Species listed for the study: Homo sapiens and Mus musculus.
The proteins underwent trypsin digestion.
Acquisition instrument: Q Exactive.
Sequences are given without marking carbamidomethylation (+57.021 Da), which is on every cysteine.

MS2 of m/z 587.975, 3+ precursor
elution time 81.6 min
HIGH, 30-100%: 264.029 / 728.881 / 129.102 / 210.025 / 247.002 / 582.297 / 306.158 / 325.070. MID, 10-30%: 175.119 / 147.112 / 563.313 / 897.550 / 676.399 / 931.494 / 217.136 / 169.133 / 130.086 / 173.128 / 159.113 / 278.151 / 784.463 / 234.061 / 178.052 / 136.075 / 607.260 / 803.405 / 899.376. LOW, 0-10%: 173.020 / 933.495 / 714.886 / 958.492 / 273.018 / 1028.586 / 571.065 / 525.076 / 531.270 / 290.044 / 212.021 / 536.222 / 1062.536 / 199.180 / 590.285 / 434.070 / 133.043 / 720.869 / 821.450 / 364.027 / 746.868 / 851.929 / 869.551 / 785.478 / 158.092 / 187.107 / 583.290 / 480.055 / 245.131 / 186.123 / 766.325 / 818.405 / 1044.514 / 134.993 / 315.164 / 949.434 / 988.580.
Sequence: RLLAEKEREMAEMR
Match probability: 99%
PTMs: none
Molecular formula: C72H128N24O23S2
Calculated mass: 1760.9026 Da
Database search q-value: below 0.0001
Neutral mass: 1760.903 Da
Marked peaks: 728.881 = b12++ | 582.297 = precursor-NH3+++ | 306.158 = y2+ | 175.119 = y1+ | 563.313 = b9++ | 803.405 = y13++ | 590.285 = y9++ | 746.868 = y12++ | 158.092 = y1-NH3+ | 766.325 = y6+
Probable second peptide in the scan: SLNVWNKDSIASNCR, 3+, precursor 588.62. Ions: 315.164 = b3+ | 536.222 = y4+ | 607.260 = y5+ | 1044.514 = b9+